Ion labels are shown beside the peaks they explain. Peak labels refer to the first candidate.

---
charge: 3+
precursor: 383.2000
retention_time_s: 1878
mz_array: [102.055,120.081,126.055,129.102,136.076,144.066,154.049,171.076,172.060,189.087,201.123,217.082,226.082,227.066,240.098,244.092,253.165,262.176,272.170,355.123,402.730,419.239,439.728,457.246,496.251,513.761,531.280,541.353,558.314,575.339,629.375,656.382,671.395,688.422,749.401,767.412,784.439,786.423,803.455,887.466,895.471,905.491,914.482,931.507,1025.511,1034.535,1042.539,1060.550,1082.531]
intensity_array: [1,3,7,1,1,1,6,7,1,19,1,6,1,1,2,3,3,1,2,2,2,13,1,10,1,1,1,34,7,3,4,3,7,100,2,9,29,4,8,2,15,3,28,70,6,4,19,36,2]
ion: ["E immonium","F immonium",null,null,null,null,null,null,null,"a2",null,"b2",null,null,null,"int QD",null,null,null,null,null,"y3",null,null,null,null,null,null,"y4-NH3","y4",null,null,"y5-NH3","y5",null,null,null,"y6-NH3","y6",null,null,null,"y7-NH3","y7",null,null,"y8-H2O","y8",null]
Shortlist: {"SEQDIRPRF": "99%"}
Calculated monoisotopic mass: 1146.5782 Da | Precursor error: +0.0 ppm | Matched intensity: 66% | Bond coverage: 6 of 8 | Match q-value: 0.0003 | Source protein: Transportin-1 (TNPO1, Q92973) | Protein's organism: Homo sapiens | Observed mass: 1146.578 Da | Order not fixed by the main ion series: P7-F9

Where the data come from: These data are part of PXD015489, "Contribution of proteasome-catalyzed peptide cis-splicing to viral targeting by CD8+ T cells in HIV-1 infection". Biological source: Homo sapiens. No protease was used to prepare these peptides. Instrument of acquisition: Orbitrap Fusion Lumos.